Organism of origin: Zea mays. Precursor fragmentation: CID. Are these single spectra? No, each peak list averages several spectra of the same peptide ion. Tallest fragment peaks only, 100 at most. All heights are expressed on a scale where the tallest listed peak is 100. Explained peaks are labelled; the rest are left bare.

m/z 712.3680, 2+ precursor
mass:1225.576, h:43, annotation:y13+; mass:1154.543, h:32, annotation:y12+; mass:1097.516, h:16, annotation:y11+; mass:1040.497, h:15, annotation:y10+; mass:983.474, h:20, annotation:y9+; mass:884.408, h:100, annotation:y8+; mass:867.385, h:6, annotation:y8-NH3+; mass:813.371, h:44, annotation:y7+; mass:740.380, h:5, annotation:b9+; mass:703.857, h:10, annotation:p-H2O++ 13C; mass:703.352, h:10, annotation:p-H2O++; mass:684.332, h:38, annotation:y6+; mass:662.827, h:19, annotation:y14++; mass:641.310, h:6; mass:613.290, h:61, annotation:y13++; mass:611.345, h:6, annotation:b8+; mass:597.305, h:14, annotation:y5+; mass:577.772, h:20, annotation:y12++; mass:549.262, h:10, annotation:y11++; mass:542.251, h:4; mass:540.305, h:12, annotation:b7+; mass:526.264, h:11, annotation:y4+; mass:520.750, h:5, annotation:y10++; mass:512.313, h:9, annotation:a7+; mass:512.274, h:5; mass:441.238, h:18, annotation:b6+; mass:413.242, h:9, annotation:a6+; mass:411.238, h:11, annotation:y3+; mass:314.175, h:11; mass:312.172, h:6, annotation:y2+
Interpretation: VVAGGGVAESADVHR
Probability: 99%
PTMs: none | Formula: C59H98N20O21 | Bonds covered: 13 of 14